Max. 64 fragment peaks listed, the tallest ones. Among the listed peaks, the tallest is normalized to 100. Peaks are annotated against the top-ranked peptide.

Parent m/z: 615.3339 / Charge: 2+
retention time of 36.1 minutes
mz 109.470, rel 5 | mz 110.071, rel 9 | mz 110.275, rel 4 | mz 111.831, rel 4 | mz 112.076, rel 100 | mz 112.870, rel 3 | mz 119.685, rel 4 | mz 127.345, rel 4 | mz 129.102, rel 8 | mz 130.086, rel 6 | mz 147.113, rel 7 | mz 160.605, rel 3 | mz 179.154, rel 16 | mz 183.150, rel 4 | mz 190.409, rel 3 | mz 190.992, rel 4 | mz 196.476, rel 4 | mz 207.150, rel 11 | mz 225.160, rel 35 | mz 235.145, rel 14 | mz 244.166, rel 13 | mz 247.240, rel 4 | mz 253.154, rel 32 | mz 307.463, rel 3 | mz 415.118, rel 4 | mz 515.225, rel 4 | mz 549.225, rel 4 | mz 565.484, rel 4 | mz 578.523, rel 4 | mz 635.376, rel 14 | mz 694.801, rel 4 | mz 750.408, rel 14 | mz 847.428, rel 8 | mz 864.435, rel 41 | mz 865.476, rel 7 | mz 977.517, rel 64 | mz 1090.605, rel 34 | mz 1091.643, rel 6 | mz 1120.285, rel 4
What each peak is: 112.076 (a1) | 129.102 (y1-H2O) | 130.086 (y1-NH3) | 147.113 (y1) | 225.160 (a2) | 235.145 (b2-H2O) | 253.154 (b2) | 864.435 (y7) | 977.517 (y8) | 1090.605 (y9)
Suggested sequence: [Acetyl]-PLLNDGQFRK
Confidence: high
Theoretical neutral mass: 1228.6564 Da; Matched intensity: 66%; Organism: Homo sapiens; Neutral mass: 1228.653 Da; Stretches of unproven order: N4-R9

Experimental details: The sample derives from Homo sapiens. The digest was prepared with trypsin. Dissociation method: HCD.